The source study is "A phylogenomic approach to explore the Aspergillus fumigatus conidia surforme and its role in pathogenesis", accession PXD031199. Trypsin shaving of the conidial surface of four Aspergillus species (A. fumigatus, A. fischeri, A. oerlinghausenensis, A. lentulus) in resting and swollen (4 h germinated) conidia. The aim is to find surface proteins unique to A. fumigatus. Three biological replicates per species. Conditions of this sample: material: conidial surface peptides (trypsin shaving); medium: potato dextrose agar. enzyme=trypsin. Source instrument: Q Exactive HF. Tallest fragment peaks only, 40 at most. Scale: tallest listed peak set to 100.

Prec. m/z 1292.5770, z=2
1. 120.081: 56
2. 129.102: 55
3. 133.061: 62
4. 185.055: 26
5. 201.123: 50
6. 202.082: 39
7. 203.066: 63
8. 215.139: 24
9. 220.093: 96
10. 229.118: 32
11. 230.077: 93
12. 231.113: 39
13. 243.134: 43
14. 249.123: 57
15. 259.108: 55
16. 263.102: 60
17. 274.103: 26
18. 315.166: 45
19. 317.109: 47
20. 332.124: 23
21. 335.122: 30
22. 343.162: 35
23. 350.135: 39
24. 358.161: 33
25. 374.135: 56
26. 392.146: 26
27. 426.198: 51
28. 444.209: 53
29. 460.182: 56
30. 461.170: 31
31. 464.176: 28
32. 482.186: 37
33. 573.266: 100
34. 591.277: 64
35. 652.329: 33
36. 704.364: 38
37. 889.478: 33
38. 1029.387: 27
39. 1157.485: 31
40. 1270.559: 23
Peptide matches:
#1 DGGITFIKGPSGNDGGNSADIEFDSN [0.90]
PTMs: none; Elemental formula: C108H162N30O44; Calculated monoisotopic mass: 2583.1361 Da; Precursor error: +1.3 ppm; Bonds covered: 10 of 25; Termini: one end was not made by the enzyme
Annotation: 120.081 (immonium F), 133.061 (y1), 201.123 (int DI-CO), 202.082 (a3), 203.066 (y2-NH3), 215.139 (int IT), 220.093 (y2), 229.118 (int DI), 230.077 (b3), 231.113 (int TF-H2O), 243.134 (int IE), 249.123 (int TF), 263.102 (int FD), 274.103 (int SAD), 315.166 (a4), 317.109 (y3-H2O), 332.124 (int FDS-H2O), 335.122 (y3), 343.162 (b4), 350.135 (int FDS), 358.161 (int DIE), 374.135 (int EFD-H2O), 392.146 (int EFD), 426.198 (b5-H2O), 444.209 (b5), 464.176 (y4-H2O), 482.186 (y4), 573.266 (b6-H2O), 591.277 (b6), 704.364 (b7), 889.478 (b9)